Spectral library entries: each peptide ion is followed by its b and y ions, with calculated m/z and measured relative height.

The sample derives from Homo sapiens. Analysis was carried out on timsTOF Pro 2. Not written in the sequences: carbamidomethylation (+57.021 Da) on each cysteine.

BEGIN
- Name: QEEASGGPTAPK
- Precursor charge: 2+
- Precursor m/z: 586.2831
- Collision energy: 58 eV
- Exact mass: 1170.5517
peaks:
244.17 ... 100 "y2"
513.30 ... 70 "y5"
914.46 ... 63 "y10"
258.11 ... 61 "b2"
714.38 ... 45 "y8"
627.35 ... 35 "y7"
458.19 ... 27 "b4"
315.20 ... 25 "y3"
END

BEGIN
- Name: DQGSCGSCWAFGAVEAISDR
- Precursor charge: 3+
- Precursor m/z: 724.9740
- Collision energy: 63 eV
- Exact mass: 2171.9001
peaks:
1064.54 ... 100 "y10"
561.30 ... 93 "y5"
377.18 ... 82 "y3"
244.09 ... 75 "b2"
1135.57 ... 67 "y11"
690.34 ... 66 "y6"
917.47 ... 66 "y9"
548.18 ... 60 "b5"
789.41 ... 58 "y7"
490.26 ... 52 "y4"
1321.65 ... 48 "y12"
860.45 ... 47 "y8"
852.26 ... 47 "b8"
692.23 ... 45 "b7"
301.11 ... 40 "b3"
388.15 ... 40 "b4"
1109.38 ... 34 "b10"
1038.34 ... 32 "b9"
END

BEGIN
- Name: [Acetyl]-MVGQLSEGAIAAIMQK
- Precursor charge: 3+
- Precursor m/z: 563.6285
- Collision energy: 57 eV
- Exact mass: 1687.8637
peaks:
571.29 ... 100 "b5"
661.37 ... 77 "y6"
406.21 ... 72 "y3"
458.21 ... 61 "b4"
590.33 ... 56 "y5"
519.30 ... 42 "y4"
273.13 ... 41 "b2"
END